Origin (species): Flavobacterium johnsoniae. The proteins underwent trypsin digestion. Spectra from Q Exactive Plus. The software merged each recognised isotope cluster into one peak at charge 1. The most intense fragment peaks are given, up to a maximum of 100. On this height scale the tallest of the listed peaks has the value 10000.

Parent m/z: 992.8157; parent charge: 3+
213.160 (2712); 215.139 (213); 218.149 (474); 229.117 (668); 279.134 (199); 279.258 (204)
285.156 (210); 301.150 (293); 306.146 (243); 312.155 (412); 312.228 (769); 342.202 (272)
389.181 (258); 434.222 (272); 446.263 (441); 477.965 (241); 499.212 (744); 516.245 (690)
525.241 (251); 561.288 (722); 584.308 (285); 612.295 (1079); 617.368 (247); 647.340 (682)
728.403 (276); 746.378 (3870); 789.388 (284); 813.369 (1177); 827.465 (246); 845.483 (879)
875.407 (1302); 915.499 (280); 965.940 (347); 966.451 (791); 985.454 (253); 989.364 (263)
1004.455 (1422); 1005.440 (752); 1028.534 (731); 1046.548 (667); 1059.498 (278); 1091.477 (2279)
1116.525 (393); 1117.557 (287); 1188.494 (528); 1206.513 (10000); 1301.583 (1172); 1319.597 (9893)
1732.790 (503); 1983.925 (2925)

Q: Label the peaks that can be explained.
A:
ion	m/z
y2 +AK	218.149
y4 +DI	446.263
y5 +D	561.288
y7 +GQ	746.378
y8 +E	875.407
y9 +E	1004.455
y10 +S	1091.477
y11 +N(deam)	1206.513
y12 +L	1319.597
y16	1732.790
y18++ +PT	965.940
b2 +VL	213.160
b3 +V	312.228
b8	845.483
b10 +SN	1046.548
y11-H2O	1188.494
y12-H2O	1301.583
b7-H2O	728.403
b8-H2O	827.465
b10-H2O	1028.534
int(VE)	229.117
int(GNI)	285.156
int(VSN)	301.150
int(TGF)	306.146
int(LVE)	342.202
int(PTEGN)	499.212
int(PTEGNI)	612.295

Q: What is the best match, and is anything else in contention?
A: VLVETGFVSNPTEGNILN(deam)SEEGQDDIAK 99%

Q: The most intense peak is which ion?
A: Peak at m/z 1206.513, assigned y11: the last 11 residues (NSEEGQDDIAK), charge 1+.

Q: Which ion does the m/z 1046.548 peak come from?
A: m/z 1046.548 corresponds to b10, i.e. the first 10 residues (VLVETGFVSN), charge 1+.

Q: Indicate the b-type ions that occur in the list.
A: b2, b3, b8 and b10.

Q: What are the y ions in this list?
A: y2, y4, y5, y7, y8, y9, y10, y11, y12, y16 and y18.